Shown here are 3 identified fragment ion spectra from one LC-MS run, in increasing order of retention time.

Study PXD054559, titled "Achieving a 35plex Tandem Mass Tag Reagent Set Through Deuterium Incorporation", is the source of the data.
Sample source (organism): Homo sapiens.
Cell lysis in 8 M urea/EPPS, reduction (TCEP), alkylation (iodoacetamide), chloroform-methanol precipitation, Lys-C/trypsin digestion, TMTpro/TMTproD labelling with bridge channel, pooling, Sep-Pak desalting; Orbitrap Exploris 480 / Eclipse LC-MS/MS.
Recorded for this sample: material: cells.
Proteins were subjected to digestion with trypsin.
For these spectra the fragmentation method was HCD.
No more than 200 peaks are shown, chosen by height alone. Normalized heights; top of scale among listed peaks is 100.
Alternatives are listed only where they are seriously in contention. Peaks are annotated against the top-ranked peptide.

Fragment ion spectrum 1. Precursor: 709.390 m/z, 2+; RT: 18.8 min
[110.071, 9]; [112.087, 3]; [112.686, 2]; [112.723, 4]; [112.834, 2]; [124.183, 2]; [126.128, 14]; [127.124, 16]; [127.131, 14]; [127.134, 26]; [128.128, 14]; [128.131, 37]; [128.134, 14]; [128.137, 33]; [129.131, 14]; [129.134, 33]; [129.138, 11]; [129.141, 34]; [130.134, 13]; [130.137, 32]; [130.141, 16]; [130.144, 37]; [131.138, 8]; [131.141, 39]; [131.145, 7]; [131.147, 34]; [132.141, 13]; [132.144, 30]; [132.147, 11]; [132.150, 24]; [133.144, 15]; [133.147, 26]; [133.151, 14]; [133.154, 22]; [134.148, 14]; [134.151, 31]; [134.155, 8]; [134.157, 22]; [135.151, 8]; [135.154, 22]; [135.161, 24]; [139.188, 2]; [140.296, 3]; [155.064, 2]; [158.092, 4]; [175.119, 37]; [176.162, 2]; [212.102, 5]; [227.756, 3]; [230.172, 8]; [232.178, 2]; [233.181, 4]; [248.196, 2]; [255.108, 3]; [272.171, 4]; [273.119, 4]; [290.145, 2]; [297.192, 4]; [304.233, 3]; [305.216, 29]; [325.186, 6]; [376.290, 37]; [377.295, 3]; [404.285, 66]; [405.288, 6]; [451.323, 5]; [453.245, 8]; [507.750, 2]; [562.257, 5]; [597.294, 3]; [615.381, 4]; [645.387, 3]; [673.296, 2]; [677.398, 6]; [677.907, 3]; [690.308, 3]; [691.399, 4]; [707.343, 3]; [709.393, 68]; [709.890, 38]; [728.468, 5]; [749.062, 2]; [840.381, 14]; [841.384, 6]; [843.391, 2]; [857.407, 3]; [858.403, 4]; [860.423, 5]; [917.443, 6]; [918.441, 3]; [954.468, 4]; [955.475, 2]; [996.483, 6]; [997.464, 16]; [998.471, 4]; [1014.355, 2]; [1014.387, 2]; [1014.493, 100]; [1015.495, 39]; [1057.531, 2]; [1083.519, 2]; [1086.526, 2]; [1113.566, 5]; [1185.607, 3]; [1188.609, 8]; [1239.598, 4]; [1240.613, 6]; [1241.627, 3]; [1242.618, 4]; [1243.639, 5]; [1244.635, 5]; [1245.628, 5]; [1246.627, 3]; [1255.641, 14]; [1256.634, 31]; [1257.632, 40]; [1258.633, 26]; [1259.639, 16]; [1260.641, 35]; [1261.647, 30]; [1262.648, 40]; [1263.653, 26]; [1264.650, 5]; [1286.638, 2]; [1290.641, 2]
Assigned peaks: {"175.119": "y1", "290.145": "y2", "562.257": "y5", "690.308": "y6", "860.423": "y8", "917.443": "y9", "1014.493": "y10", "507.750": "y10^2+", "404.285": "b1", "615.381": "b4", "728.468": "b5", "1243.639": "b10", "158.092": "y1-17", "273.119": "y2-17", "673.296": "y6-17", "843.391": "y8-17", "996.483": "y10-18", "997.464": "y10-17", "376.290": "a1", "709.393": "precursor^2+", "212.102": "int. PGG", "325.186": "int. PGGL", "453.245": "int. PGGLQ", "112.087": "imm R-17", "305.216": "tag ion", "126.128": "tag reporter", "127.124": "tag reporter", "127.131": "tag reporter", "127.134": "tag reporter", "128.128": "tag reporter", "128.131": "tag reporter", "128.134": "tag reporter", "128.137": "tag reporter", "129.131": "tag reporter", "129.134": "tag reporter", "129.138": "tag reporter", "129.141": "tag reporter", "130.134": "tag reporter", "130.137": "tag reporter", "130.141": "tag reporter", "130.144": "tag reporter", "131.138": "tag reporter", "131.141": "tag reporter", "131.145": "tag reporter", "131.147": "tag reporter", "132.141": "tag reporter", "132.144": "tag reporter", "132.147": "tag reporter", "132.150": "tag reporter", "133.144": "tag reporter", "133.147": "tag reporter", "133.151": "tag reporter", "133.154": "tag reporter", "134.148": "tag reporter", "134.151": "tag reporter", "134.155": "tag reporter", "134.157": "tag reporter", "135.151": "tag reporter", "135.154": "tag reporter", "135.161": "tag reporter", "377.295": "a1 isotope", "405.288": "b1 isotope", "709.890": "precursor^2+ isotope", "918.441": "y9 isotope", "998.471": "y10-17 isotope", "1015.495": "y10 isotope", "1244.635": "b10 isotope", "1245.628": "b10 2nd isotope", "1246.627": "b10 3rd isotope"}
ID: (+304.21)-VPGGLQGSQDR (confidence 0.99)
Modifications: a TMTpro tag on the N-terminus | Elemental formula: C53[13C]7H101N17[15N]2O20

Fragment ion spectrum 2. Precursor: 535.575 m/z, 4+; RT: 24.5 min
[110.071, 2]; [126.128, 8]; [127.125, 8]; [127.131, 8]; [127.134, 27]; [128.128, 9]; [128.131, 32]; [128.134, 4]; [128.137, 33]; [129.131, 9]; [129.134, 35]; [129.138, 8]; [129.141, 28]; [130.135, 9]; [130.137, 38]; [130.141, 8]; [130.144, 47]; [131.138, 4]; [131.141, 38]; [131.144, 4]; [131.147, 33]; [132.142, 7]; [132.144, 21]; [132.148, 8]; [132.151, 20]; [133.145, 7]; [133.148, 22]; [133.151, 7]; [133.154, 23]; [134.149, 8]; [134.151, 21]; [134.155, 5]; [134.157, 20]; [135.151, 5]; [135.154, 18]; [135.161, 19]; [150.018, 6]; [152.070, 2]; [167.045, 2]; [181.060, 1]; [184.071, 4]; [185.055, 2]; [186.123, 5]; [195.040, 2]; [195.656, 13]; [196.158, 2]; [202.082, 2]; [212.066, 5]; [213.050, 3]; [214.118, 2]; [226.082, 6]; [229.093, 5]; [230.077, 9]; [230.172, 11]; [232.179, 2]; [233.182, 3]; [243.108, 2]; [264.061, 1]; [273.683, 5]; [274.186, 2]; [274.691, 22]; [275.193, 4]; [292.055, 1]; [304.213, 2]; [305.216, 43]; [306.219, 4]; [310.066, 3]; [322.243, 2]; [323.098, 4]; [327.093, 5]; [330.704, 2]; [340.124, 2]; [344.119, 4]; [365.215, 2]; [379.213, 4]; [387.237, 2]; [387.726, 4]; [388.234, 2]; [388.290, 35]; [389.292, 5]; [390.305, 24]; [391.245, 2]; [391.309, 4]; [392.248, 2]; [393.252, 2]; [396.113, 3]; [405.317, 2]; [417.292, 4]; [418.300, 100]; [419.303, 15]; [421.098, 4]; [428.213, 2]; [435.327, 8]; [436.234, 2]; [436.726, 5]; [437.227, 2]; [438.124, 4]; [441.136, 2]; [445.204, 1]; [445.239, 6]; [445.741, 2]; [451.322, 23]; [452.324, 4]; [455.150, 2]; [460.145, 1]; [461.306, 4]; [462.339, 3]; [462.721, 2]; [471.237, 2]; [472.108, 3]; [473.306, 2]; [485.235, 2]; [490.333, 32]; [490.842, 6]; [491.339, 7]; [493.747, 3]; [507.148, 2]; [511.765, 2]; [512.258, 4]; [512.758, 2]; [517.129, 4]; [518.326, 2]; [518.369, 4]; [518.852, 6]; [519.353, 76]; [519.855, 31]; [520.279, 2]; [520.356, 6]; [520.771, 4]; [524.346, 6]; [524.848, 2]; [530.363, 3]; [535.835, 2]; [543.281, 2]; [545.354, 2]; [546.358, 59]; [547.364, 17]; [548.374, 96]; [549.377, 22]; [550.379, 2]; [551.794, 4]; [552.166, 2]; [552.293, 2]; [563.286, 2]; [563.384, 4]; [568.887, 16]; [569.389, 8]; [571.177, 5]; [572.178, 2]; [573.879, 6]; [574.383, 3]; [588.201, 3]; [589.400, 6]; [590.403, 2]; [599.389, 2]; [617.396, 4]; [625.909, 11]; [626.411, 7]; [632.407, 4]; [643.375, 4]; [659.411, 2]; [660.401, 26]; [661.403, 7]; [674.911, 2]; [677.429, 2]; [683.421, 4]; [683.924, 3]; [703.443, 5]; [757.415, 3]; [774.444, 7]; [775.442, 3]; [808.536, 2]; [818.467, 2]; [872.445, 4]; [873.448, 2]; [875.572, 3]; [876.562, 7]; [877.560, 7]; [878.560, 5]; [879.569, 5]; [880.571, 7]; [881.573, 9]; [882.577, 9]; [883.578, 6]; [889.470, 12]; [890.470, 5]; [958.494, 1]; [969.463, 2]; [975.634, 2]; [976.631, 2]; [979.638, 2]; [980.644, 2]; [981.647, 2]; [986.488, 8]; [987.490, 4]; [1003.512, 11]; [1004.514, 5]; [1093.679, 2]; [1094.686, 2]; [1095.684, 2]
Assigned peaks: {"451.322": "y1", "548.374": "y2", "274.691": "y2^2+", "490.842": "y3^2+", "519.353": "y4^2+", "568.887": "y5^2+", "625.909": "y6^2+", "683.421": "y7^2+", "418.300": "b1", "546.358": "b2", "660.401": "b3", "774.444": "b4", "889.470": "b5", "1003.512": "b6", "530.363": "y2-18", "617.396": "y6-17^2+", "674.911": "y7-17^2+", "643.375": "b3-17", "757.415": "b4-17", "872.445": "b5-17", "986.488": "b6-17", "390.305": "a1", "518.369": "a2", "632.407": "a3", "186.123": "int. NV-28", "202.082": "int. ND-28", "214.118": "int. NV", "229.093": "int. NN", "230.077": "int. ND", "243.108": "int. QN", "344.119": "int. NND", "462.339": "int. GK(+304.21)-28", "490.333": "int. GK(+304.21)", "589.400": "int. VGK(+304.21)", "703.443": "int. NVGK(+304.21)", "305.216": "tag ion", "126.128": "tag reporter", "127.125": "tag reporter", "127.131": "tag reporter", "127.134": "tag reporter", "128.128": "tag reporter", "128.131": "tag reporter", "128.134": "tag reporter", "128.137": "tag reporter", "129.131": "tag reporter", "129.134": "tag reporter", "129.138": "tag reporter", "129.141": "tag reporter", "130.135": "tag reporter", "130.137": "tag reporter", "130.141": "tag reporter", "130.144": "tag reporter", "131.138": "tag reporter", "131.141": "tag reporter", "131.144": "tag reporter", "131.147": "tag reporter", "132.142": "tag reporter", "132.144": "tag reporter", "132.148": "tag reporter", "132.151": "tag reporter", "133.145": "tag reporter", "133.148": "tag reporter", "133.151": "tag reporter", "133.154": "tag reporter", "134.149": "tag reporter", "134.151": "tag reporter", "134.155": "tag reporter", "134.157": "tag reporter", "135.151": "tag reporter", "135.154": "tag reporter", "135.161": "tag reporter", "275.193": "y2^2+ isotope", "306.219": "tag ion isotope", "391.309": "a1 isotope", "419.303": "b1 isotope", "452.324": "y1 isotope", "491.339": "int. GK(+304.21) isotope", "519.855": "y4^2+ isotope", "520.356": "y4^2+ 2nd isotope", "547.364": "b2 isotope", "549.377": "y2 isotope", "550.379": "y2 2nd isotope", "569.389": "y5^2+ isotope", "590.403": "int. VGK(+304.21) isotope", "626.411": "y6^2+ isotope", "661.403": "b3 isotope", "683.924": "y7^2+ isotope", "775.442": "b4 isotope", "873.448": "b5-17 isotope", "890.470": "b5 isotope", "987.490": "b6-17 isotope", "1004.514": "b6 isotope"}
ID: (+304.21)-IQNNDNVGK(+304.21)PK(+304.21) (confidence 0.99)
Modifications: a TMTpro tag on the N-terminus, a TMTpro tag on K9 and a TMTpro tag on K11 | Elemental formula: C75[13C]21H162N20[15N]6O27

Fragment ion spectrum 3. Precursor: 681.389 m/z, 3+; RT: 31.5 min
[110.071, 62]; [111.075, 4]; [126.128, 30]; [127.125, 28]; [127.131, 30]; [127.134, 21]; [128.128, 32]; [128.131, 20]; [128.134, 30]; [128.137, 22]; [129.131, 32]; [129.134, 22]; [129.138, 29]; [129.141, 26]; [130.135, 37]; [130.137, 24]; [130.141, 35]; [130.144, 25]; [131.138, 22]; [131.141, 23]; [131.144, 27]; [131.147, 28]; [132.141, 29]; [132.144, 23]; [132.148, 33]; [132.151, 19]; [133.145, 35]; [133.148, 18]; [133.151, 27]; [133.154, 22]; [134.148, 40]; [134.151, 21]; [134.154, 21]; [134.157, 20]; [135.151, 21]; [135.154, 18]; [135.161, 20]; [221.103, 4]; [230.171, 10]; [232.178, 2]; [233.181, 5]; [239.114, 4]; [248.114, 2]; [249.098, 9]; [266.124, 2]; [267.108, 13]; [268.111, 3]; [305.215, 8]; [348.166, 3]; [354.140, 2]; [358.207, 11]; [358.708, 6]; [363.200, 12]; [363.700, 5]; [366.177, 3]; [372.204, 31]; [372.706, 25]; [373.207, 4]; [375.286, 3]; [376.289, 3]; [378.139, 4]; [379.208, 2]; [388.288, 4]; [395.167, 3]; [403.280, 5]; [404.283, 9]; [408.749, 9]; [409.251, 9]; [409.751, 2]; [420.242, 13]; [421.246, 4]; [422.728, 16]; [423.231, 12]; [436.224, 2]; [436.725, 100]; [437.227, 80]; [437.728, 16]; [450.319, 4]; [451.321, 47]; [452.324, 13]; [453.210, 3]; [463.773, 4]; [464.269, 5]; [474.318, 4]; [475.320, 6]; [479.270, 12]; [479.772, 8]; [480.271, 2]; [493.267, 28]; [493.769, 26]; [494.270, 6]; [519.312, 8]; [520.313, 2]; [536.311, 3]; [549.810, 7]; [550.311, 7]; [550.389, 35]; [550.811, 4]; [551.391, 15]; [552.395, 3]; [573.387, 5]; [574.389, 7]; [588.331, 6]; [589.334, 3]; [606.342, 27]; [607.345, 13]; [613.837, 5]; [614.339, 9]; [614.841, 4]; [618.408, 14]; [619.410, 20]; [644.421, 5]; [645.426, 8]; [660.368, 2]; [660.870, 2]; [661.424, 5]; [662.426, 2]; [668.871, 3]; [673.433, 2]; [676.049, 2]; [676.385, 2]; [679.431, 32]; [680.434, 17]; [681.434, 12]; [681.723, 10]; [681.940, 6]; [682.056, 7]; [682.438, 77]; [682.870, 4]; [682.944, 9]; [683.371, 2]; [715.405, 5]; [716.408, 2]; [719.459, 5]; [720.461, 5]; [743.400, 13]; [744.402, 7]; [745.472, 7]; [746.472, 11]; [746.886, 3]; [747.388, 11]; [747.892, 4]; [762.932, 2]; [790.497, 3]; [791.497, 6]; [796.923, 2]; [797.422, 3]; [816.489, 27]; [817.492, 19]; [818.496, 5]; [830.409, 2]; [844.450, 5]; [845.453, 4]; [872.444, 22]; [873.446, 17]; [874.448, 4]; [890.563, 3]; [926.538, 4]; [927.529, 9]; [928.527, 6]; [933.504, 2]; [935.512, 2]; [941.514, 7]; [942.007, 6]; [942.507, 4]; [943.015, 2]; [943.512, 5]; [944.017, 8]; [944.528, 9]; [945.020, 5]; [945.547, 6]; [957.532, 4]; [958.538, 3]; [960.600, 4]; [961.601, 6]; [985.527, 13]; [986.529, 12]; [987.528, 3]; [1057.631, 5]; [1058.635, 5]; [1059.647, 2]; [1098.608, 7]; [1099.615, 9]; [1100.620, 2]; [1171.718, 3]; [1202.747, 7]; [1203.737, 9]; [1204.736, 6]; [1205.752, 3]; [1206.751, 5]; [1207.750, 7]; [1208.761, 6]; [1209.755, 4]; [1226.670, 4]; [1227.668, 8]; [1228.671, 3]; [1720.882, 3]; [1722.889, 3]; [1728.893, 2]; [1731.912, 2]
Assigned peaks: {"451.321": "y1", "550.389": "y2", "679.431": "y3", "816.489": "y4", "408.749": "y4^2+", "1057.631": "y6", "420.242": "b1", "519.312": "b2", "606.342": "b3", "743.400": "b4", "372.204": "b4^2+", "872.444": "b5", "436.725": "b5^2+", "985.527": "b6", "493.267": "b6^2+", "1098.608": "b7", "549.810": "b7^2+", "1226.670": "b8", "613.837": "b8^2+", "746.886": "b10^2+", "661.424": "y3-18", "926.538": "y5-18", "927.529": "y5-17", "463.773": "y5-18^2+", "464.269": "y5-17^2+", "588.331": "b3-18", "363.200": "b4-18^2+", "715.405": "a4", "844.450": "a5", "957.532": "a6", "239.114": "int. HE-28", "249.098": "int. HE-18", "266.124": "int. QH", "267.108": "int. HE", "348.166": "int. HEV-18", "354.140": "int. SHE", "366.177": "int. HEV", "379.208": "int. IQH", "395.167": "int. QHE", "453.210": "int. VSHE", "110.071": "imm H", "305.215": "tag ion", "126.128": "tag reporter", "127.125": "tag reporter", "127.131": "tag reporter", "127.134": "tag reporter", "128.128": "tag reporter", "128.131": "tag reporter", "128.134": "tag reporter", "128.137": "tag reporter", "129.131": "tag reporter", "129.134": "tag reporter", "129.138": "tag reporter", "129.141": "tag reporter", "130.135": "tag reporter", "130.137": "tag reporter", "130.141": "tag reporter", "130.144": "tag reporter", "131.138": "tag reporter", "131.141": "tag reporter", "131.144": "tag reporter", "131.147": "tag reporter", "132.141": "tag reporter", "132.144": "tag reporter", "132.148": "tag reporter", "132.151": "tag reporter", "133.145": "tag reporter", "133.148": "tag reporter", "133.151": "tag reporter", "133.154": "tag reporter", "134.148": "tag reporter", "134.151": "tag reporter", "134.154": "tag reporter", "134.157": "tag reporter", "135.151": "tag reporter", "135.154": "tag reporter", "135.161": "tag reporter", "111.075": "imm H isotope", "268.111": "int. HE isotope", "363.700": "b4-18^2+ isotope", "372.706": "b4^2+ isotope", "373.207": "b4^2+ 2nd isotope", "409.251": "y4^2+ isotope", "409.751": "y4^2+ 2nd isotope", "421.246": "b1 isotope", "437.227": "b5^2+ isotope", "437.728": "b5^2+ 2nd isotope", "452.324": "y1 isotope", "493.769": "b6^2+ isotope", "494.270": "b6^2+ 2nd isotope", "520.313": "b2 isotope", "550.311": "b7^2+ isotope", "550.811": "b7^2+ 2nd isotope", "551.391": "y2 isotope", "552.395": "y2 2nd isotope", "589.334": "b3-18 isotope", "607.345": "b3 isotope", "662.426": "y3-18 isotope", "680.434": "y3 isotope", "681.434": "y3 2nd isotope", "716.408": "a4 isotope", "744.402": "b4 isotope", "817.492": "y4 isotope", "818.496": "y4 2nd isotope", "845.453": "a5 isotope", "873.446": "b5 isotope", "874.448": "b5 2nd isotope", "928.527": "y5-17 isotope", "958.538": "a6 isotope", "986.529": "b6 isotope", "987.528": "b6 2nd isotope", "1058.635": "y6 isotope", "1059.647": "y6 2nd isotope", "1099.615": "b7 isotope", "1100.620": "b7 2nd isotope"}
ID: (+304.21)-DVSHEIIQHEVK(+304.21) (confidence 0.99)
Modifications: a TMTpro tag on the N-terminus and a TMTpro tag on K12 | Elemental formula: C78[13C]14H150N20[15N]4O27